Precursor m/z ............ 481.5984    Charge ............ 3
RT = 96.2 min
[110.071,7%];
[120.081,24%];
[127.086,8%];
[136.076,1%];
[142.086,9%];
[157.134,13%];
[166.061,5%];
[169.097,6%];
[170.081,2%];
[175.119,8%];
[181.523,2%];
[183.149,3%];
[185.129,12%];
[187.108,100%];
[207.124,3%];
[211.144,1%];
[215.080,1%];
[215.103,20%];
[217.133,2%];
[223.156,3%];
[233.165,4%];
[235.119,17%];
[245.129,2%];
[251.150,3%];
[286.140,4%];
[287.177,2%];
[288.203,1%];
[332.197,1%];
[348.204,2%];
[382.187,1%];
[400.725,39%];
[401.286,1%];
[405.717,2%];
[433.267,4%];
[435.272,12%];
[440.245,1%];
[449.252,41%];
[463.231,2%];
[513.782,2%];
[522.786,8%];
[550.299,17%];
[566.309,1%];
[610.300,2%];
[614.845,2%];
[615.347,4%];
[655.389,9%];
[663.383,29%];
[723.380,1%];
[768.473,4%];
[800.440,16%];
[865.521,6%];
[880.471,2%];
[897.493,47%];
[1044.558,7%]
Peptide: DVALFPHIDFIR
Probability: 99%
Modifications: none; Elemental formula: C69H103N17O17; Theoretical neutral mass: 1441.7718 Da; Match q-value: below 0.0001; Protein match: Clu domain-containing protein (TGME49_240380, S8F7I2); Taxon: Toxoplasma gondii; Neutral mass: 1441.773 Da; Order not shown by the fragments: D1-V2
Fragment matches:
[110.071,7%] [immonium H];
[120.081,24%] [immonium F];
[127.086,8%] [n/a];
[136.076,1%] [n/a];
[142.086,9%] [n/a];
[157.134,13%] [internal AL-CO];
[166.061,5%] [n/a];
[169.097,6%] [n/a];
[170.081,2%] [n/a];
[175.119,8%] [y(1)];
[181.523,2%] [n/a];
[183.149,3%] [n/a];
[185.129,12%] [internal AL];
[187.108,100%] [a(2)];
[207.124,3%] [internal PH-CO];
[211.144,1%] [n/a];
[215.080,1%] [n/a];
[215.103,20%] [b(2)];
[217.133,2%] [internal FP-CO];
[223.156,3%] [internal HI-CO];
[233.165,4%] [n/a];
[235.119,17%] [internal PH];
[245.129,2%] [internal FP];
[251.150,3%] [internal HI];
[286.140,4%] [b(3)];
[287.177,2%] [n/a];
[288.203,1%] [y(2)];
[332.197,1%] [y(5) 2+];
[348.204,2%] [internal PHI];
[382.187,1%] [internal FPH];
[400.725,39%] [y(6) 2+];
[401.286,1%] [n/a];
[405.717,2%] [n/a];
[433.267,4%] [n/a];
[435.272,12%] [y(3)];
[440.245,1%] [y(7)-H2O 2+];
[449.252,41%] [y(7) 2+];
[463.231,2%] [internal PHID];
[513.782,2%] [y(8)-H2O 2+];
[522.786,8%] [y(8) 2+];
[550.299,17%] [y(4)];
[566.309,1%] [n/a];
[610.300,2%] [internal PHIDF];
[614.845,2%] [y(10) 2+];
[615.347,4%] [n/a];
[655.389,9%] [n/a];
[663.383,29%] [y(5)];
[723.380,1%] [internal PHIDFI];
[768.473,4%] [n/a];
[800.440,16%] [y(6)];
[865.521,6%] [n/a];
[880.471,2%] [y(7)-NH3];
[897.493,47%] [y(7)];
[1044.558,7%] [y(8)]

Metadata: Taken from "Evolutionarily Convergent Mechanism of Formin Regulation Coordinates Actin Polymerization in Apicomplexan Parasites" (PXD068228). Organism: Toxoplasma gondii ME49. The enzyme used for digestion was trypsin. Spectra were acquired on Orbitrap Eclipse.